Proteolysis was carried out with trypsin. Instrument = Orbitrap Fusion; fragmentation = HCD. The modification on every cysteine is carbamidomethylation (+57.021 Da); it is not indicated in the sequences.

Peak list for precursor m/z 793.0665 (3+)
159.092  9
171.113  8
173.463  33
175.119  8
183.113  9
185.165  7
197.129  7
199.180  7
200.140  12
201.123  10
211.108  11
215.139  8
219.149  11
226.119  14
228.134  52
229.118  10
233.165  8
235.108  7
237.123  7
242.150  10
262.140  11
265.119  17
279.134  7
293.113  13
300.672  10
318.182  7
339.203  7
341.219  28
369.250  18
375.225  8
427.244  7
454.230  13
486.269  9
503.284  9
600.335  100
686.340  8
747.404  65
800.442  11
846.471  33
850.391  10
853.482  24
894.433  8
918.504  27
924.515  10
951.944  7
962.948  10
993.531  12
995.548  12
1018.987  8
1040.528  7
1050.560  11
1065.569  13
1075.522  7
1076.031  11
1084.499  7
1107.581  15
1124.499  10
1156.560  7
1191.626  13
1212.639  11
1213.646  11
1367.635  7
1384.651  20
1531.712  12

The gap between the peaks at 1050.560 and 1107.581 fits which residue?
Gap 57.021: glycine (G), residue mass 57.021.

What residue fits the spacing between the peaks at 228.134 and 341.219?
With a residue mass of 113.084, leucine or isoleucine (L/I) matches the gap of 113.085.

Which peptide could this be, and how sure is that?
INLIGEHTDYNGGFVFPGAIDK (confident)

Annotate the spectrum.
600.335 = y6, 747.404 = y7, 228.134 = b2, 846.471 = y8, 341.219 = b3, 1384.651 = b13, 1107.581 = y11, 226.119 = int PGA, 454.230 = int PGAID, 993.531 = y9, 200.140 = a2, 1531.712 = b14, 1050.560 = y10, 1076.031 = y20^2+i, 262.140 = y2, 211.108 = b2-NH3, 242.150 = int GAI, 201.123 = int ID-CO, 229.118 = int ID, 300.672 = y6^2, 503.284 = y5, 1018.987 = y19^2, 375.225 = y3, 171.113 = int IG, 1367.635 = b13-NH3, 1075.522 = y20^2, 339.203 = int PGAI, 1156.560 = b10

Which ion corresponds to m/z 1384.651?
The signal at m/z 1384.651 corresponds to b13, namely the first 13 residues (INLIGEHTDYNGG), charge 1+.